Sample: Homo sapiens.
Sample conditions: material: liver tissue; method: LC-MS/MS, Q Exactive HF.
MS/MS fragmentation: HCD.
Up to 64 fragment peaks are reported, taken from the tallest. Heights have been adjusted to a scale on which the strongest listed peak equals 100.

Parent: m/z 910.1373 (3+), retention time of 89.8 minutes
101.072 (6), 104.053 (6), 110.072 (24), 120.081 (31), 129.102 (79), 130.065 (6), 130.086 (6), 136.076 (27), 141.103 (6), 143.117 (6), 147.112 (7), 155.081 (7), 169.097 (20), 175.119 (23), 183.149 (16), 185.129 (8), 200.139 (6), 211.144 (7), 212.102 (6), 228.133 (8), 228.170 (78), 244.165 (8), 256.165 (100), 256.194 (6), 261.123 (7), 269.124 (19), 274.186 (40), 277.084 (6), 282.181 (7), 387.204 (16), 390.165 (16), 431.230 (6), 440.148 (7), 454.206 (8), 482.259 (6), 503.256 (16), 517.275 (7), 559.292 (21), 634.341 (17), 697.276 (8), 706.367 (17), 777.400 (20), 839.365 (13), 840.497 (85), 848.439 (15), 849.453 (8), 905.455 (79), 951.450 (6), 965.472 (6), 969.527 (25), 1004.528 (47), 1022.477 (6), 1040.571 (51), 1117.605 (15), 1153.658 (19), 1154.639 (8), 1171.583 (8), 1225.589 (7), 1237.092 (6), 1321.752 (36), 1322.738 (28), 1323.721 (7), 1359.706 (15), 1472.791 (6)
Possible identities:
#1 GVVMPDANKENTLNQLVGAAFGAAGQR: almost certain
Modifications: none
Chemical formula: C116H190N36O38S
Theoretical neutral mass: 2727.3762 Da
Matched intensity: 49%
Protein's organism: Homo sapiens
Observed mass: 2727.390 Da
What each peak is:
| m/z | ion |
|---|---|
| 101.072 | Q immonium |
| 104.053 | M immonium |
| 120.081 | F immonium |
| 129.102 | a2 |
| 175.119 | y1 |
| 200.139 | internal LN-CO |
| 228.133 | internal LN |
| 228.170 | a3 |
| 256.165 | b3 |
| 387.204 | b4 |
| 431.230 | y4 |
| 559.292 | y6 |
| 706.367 | y7 |
| 777.400 | y8 |
| 848.439 | y9 |
| 905.455 | y10 |
| 1004.528 | y11 |
| 1117.605 | y12 |
| 1171.583 | y23^2 |
| 1237.092 | y24^2 |
| 1359.706 | y14 |
| 1472.791 | y15 |